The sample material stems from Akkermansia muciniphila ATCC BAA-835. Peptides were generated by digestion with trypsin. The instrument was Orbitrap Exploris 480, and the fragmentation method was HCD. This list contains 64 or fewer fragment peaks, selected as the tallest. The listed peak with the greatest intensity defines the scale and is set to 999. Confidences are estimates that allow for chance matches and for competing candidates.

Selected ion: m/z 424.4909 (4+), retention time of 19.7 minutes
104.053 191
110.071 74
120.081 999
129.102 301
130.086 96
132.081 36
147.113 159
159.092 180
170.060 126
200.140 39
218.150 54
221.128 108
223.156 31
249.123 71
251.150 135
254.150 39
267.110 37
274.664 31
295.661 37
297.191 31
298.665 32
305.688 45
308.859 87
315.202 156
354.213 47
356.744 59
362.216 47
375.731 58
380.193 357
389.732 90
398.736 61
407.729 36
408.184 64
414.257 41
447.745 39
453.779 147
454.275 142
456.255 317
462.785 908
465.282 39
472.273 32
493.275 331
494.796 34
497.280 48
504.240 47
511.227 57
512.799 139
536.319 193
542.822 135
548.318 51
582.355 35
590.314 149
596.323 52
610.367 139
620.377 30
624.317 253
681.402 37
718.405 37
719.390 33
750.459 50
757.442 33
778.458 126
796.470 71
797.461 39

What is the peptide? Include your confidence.
LHELMFPDRKLPAK (prob. 99%)

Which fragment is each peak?
120.081	Imm-F
462.785	y8^2
380.193	b3
493.275	b4
129.102	y1-H2O
624.317	b5
536.319	y9^2
104.053	Imm-M
147.113	y1
315.202	y3
453.779	y8-H2O^2
454.275	y8-NH3^2
610.367	internal PDRKL
251.150	b2
130.086	y1-NH3
308.859	y8^3
110.071	Imm-H
356.744	y6^2
218.150	y2
596.323	a5
497.280	internal PDRK
414.257	y7^2
200.140	y2-H2O
465.282	a4
267.110	internal HE
297.191	y3-H2O
223.156	a2

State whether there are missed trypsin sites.
2 left uncut: after R9 and K10.